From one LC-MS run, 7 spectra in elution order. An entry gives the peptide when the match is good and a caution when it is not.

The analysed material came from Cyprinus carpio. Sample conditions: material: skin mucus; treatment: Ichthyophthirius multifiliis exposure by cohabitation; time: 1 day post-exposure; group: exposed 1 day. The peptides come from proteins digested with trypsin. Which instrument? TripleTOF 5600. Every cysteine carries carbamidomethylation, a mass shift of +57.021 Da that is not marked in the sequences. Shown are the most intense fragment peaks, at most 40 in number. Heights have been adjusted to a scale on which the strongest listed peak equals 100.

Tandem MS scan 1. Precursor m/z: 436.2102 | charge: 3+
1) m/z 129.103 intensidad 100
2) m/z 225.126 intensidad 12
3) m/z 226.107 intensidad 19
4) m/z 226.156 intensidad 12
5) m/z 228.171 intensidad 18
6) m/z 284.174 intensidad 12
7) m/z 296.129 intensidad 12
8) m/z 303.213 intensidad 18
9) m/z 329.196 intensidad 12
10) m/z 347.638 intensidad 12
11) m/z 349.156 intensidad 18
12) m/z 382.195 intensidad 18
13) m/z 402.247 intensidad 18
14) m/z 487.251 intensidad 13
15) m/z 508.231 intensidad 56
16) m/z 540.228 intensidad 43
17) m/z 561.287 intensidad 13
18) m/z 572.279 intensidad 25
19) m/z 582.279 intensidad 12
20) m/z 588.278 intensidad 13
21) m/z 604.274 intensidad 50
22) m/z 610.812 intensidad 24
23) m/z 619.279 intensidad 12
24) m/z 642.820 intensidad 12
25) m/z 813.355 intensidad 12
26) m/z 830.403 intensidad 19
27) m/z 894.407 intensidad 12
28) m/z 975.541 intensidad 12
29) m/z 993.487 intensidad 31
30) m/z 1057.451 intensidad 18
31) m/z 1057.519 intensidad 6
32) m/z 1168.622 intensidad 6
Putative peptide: no confident match

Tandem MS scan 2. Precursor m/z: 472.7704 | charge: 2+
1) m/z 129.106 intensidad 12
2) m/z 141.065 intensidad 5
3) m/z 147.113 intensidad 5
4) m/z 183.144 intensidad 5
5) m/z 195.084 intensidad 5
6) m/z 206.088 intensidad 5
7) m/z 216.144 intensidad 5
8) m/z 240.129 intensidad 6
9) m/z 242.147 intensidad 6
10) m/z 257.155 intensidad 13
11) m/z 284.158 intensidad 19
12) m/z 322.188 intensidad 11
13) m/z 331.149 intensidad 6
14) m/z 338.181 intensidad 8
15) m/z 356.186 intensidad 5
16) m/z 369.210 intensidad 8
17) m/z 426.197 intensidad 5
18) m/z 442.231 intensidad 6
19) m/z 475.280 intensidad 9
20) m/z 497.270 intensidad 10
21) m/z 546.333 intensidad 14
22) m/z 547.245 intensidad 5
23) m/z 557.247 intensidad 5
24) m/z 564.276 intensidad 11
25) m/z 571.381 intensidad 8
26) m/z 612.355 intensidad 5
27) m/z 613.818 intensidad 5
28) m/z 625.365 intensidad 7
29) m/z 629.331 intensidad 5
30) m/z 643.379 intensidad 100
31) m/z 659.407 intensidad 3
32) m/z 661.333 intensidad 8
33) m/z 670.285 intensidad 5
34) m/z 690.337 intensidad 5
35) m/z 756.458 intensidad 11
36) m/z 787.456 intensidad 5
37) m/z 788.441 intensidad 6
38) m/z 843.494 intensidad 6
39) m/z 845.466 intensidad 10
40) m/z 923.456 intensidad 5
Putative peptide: TSIPASLQK
Certainty: 0.90
PTMs: none
Matched peaks:
1) m/z 129.106 intensidad 12 none
2) m/z 141.065 intensidad 5 none
3) m/z 147.113 intensidad 5 y1
4) m/z 183.144 intensidad 5 none
5) m/z 195.084 intensidad 5 none
6) m/z 206.088 intensidad 5 none
7) m/z 216.144 intensidad 5 none
8) m/z 240.129 intensidad 6 none
9) m/z 242.147 intensidad 6 none
10) m/z 257.155 intensidad 13 none
11) m/z 284.158 intensidad 19 b3-H2O
12) m/z 322.188 intensidad 11 y6^2
13) m/z 331.149 intensidad 6 none
14) m/z 338.181 intensidad 8 none
15) m/z 356.186 intensidad 5 none
16) m/z 369.210 intensidad 8 SIPA internal
17) m/z 426.197 intensidad 5 none
18) m/z 442.231 intensidad 6 none
19) m/z 475.280 intensidad 9 y4
20) m/z 497.270 intensidad 10 PASLQ internal
21) m/z 546.333 intensidad 14 y5
22) m/z 547.245 intensidad 5 none
23) m/z 557.247 intensidad 5 none
24) m/z 564.276 intensidad 11 none
25) m/z 571.381 intensidad 8 none
26) m/z 612.355 intensidad 5 none
27) m/z 613.818 intensidad 5 none
28) m/z 625.365 intensidad 7 y6-H2O
29) m/z 629.331 intensidad 5 none
30) m/z 643.379 intensidad 100 y6
31) m/z 659.407 intensidad 3 none
32) m/z 661.333 intensidad 8 none
33) m/z 670.285 intensidad 5 none
34) m/z 690.337 intensidad 5 none
35) m/z 756.458 intensidad 11 y7
36) m/z 787.456 intensidad 5 none
37) m/z 788.441 intensidad 6 none
38) m/z 843.494 intensidad 6 y8
39) m/z 845.466 intensidad 10 none
40) m/z 923.456 intensidad 5 none

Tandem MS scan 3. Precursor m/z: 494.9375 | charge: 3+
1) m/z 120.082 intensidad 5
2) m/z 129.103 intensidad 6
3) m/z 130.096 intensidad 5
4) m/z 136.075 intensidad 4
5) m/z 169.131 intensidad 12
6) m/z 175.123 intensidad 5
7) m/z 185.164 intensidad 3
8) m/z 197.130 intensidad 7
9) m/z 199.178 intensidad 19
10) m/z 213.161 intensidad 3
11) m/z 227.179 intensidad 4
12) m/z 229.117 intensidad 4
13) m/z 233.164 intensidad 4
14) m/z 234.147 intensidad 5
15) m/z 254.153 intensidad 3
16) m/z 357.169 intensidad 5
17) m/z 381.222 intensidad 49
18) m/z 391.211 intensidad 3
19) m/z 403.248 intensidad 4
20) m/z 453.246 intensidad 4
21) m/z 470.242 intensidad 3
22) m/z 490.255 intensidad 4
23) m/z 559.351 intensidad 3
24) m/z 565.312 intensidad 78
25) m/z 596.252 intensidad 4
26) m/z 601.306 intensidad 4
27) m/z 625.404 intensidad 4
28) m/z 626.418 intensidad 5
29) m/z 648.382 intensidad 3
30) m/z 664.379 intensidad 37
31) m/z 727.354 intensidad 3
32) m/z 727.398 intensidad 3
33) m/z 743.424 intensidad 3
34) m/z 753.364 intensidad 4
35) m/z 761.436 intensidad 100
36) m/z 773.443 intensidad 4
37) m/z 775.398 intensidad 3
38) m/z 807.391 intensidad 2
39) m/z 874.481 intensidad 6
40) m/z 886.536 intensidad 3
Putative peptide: no confident match

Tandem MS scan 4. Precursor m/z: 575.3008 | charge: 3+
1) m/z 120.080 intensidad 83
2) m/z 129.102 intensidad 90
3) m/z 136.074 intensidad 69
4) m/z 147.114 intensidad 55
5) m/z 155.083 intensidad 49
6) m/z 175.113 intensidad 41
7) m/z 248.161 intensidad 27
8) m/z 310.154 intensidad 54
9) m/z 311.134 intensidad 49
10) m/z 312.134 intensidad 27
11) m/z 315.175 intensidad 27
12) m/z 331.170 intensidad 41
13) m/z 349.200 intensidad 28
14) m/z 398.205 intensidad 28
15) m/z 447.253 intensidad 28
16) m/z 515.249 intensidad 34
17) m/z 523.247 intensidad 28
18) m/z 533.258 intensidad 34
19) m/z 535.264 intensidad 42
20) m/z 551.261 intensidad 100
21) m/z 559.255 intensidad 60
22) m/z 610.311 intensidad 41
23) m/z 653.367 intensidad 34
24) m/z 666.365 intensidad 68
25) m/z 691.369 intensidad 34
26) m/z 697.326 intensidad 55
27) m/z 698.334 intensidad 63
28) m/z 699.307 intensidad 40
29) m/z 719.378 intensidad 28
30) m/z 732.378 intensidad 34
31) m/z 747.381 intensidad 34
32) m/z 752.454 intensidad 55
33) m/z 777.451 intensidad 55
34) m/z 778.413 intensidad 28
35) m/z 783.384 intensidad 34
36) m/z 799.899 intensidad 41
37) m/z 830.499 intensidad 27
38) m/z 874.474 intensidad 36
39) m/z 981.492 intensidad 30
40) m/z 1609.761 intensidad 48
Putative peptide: no confident match

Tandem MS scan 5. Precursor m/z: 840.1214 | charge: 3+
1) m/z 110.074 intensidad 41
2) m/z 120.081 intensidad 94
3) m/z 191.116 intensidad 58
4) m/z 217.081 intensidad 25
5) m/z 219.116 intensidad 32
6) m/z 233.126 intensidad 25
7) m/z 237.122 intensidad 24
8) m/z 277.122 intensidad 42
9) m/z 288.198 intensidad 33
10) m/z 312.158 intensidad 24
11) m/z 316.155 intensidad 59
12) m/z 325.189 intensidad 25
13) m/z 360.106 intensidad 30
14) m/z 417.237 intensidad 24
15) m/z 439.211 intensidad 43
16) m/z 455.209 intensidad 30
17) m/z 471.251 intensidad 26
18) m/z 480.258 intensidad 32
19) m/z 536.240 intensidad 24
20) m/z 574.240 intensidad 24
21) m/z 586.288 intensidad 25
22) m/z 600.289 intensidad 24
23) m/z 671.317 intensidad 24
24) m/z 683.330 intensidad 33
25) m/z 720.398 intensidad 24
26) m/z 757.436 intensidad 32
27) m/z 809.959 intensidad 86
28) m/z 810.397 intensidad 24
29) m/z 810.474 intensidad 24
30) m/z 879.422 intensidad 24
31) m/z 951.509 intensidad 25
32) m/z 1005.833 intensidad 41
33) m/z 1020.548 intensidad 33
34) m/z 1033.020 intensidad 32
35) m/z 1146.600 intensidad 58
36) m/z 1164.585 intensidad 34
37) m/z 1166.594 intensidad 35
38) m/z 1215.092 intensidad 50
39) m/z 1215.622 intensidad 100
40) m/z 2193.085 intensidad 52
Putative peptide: no confident match

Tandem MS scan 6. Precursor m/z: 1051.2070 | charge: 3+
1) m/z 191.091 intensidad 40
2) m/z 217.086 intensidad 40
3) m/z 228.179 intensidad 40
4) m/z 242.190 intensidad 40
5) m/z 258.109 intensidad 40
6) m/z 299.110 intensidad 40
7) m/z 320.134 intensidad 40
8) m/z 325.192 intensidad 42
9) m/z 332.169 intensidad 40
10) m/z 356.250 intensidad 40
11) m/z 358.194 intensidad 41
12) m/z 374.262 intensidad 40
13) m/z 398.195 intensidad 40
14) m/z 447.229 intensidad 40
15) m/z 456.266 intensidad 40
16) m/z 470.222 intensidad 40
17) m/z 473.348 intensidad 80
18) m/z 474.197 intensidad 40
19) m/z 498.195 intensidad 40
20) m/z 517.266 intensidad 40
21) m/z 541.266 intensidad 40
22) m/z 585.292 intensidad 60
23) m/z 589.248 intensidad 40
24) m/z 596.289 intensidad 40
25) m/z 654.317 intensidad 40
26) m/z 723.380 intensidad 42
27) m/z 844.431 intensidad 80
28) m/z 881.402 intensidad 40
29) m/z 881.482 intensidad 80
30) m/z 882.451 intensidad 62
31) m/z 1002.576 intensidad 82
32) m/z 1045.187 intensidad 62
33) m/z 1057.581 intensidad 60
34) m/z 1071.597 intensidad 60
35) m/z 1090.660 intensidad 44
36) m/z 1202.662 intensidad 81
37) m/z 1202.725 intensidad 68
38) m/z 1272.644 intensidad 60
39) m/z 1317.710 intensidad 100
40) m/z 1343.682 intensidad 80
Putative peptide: LKGILEDMGVTDAFGDTADLSGLTEEVKVK
Certainty: 0.60
Matched peaks:
1) m/z 191.091 intensidad 40 none
2) m/z 217.086 intensidad 40 none
3) m/z 228.179 intensidad 40 none
4) m/z 242.190 intensidad 40 b2
5) m/z 258.109 intensidad 40 none
6) m/z 299.110 intensidad 40 none
7) m/z 320.134 intensidad 40 none
8) m/z 325.192 intensidad 42 none
9) m/z 332.169 intensidad 40 none
10) m/z 356.250 intensidad 40 none
11) m/z 358.194 intensidad 41 none
12) m/z 374.262 intensidad 40 none
13) m/z 398.195 intensidad 40 none
14) m/z 447.229 intensidad 40 none
15) m/z 456.266 intensidad 40 none
16) m/z 470.222 intensidad 40 none
17) m/z 473.348 intensidad 80 y4
18) m/z 474.197 intensidad 40 none
19) m/z 498.195 intensidad 40 none
20) m/z 517.266 intensidad 40 none
21) m/z 541.266 intensidad 40 none
22) m/z 585.292 intensidad 60 none
23) m/z 589.248 intensidad 40 none
24) m/z 596.289 intensidad 40 none
25) m/z 654.317 intensidad 40 none
26) m/z 723.380 intensidad 42 none
27) m/z 844.431 intensidad 80 none
28) m/z 881.402 intensidad 40 none
29) m/z 881.482 intensidad 80 none
30) m/z 882.451 intensidad 62 none
31) m/z 1002.576 intensidad 82 y9
32) m/z 1045.187 intensidad 62 precursor-H2O^3
33) m/z 1057.581 intensidad 60 none
34) m/z 1071.597 intensidad 60 y10-H2O
35) m/z 1090.660 intensidad 44 none
36) m/z 1202.662 intensidad 81 none
37) m/z 1202.725 intensidad 68 none
38) m/z 1272.644 intensidad 60 b12
39) m/z 1317.710 intensidad 100 y12
40) m/z 1343.682 intensidad 80 b13

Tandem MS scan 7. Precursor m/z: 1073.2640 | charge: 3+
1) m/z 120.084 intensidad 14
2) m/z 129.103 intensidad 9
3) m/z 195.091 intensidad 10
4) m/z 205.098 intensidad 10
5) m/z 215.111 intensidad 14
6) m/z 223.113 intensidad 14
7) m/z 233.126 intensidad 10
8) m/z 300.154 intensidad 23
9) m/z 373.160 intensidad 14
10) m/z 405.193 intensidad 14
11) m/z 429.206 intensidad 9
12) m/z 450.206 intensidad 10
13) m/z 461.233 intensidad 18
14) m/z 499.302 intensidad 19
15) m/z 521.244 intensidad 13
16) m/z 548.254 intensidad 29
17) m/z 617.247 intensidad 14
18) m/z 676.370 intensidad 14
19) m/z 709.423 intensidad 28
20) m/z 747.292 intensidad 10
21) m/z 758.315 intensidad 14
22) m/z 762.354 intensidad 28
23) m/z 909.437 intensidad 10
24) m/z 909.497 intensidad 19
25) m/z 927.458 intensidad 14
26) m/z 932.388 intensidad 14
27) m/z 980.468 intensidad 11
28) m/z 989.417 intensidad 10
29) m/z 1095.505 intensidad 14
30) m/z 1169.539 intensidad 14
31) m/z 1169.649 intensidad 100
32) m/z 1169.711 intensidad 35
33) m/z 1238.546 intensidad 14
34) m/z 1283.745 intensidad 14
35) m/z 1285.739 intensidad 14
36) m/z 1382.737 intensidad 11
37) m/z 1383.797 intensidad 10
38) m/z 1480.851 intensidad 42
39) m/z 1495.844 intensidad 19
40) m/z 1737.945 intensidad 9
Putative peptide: GELSTIKSEVLQPIQNPTLPYVTPIPGGLR
Certainty: 0.90
PTMs: none
Organism: Cyprinus carpio
Matched peaks:
1) m/z 120.084 intensidad 14 none
2) m/z 129.103 intensidad 9 none
3) m/z 195.091 intensidad 10 none
4) m/z 205.098 intensidad 10 none
5) m/z 215.111 intensidad 14 none
6) m/z 223.113 intensidad 14 none
7) m/z 233.126 intensidad 10 none
8) m/z 300.154 intensidad 23 b3
9) m/z 373.160 intensidad 14 none
10) m/z 405.193 intensidad 14 none
11) m/z 429.206 intensidad 9 none
12) m/z 450.206 intensidad 10 none
13) m/z 461.233 intensidad 18 none
14) m/z 499.302 intensidad 19 y5
15) m/z 521.244 intensidad 13 none
16) m/z 548.254 intensidad 29 none
17) m/z 617.247 intensidad 14 none
18) m/z 676.370 intensidad 14 none
19) m/z 709.423 intensidad 28 y7
20) m/z 747.292 intensidad 10 none
21) m/z 758.315 intensidad 14 none
22) m/z 762.354 intensidad 28 none
23) m/z 909.437 intensidad 10 none
24) m/z 909.497 intensidad 19 b17-NH3^2
25) m/z 927.458 intensidad 14 none
26) m/z 932.388 intensidad 14 none
27) m/z 980.468 intensidad 11 none
28) m/z 989.417 intensidad 10 none
29) m/z 1095.505 intensidad 14 none
30) m/z 1169.539 intensidad 14 none
31) m/z 1169.649 intensidad 100 y11
32) m/z 1169.711 intensidad 35 none
33) m/z 1238.546 intensidad 14 none
34) m/z 1283.745 intensidad 14 none
35) m/z 1285.739 intensidad 14 none
36) m/z 1382.737 intensidad 11 b13
37) m/z 1383.797 intensidad 10 y13
38) m/z 1480.851 intensidad 42 y14
39) m/z 1495.844 intensidad 19 b14
40) m/z 1737.945 intensidad 9 b16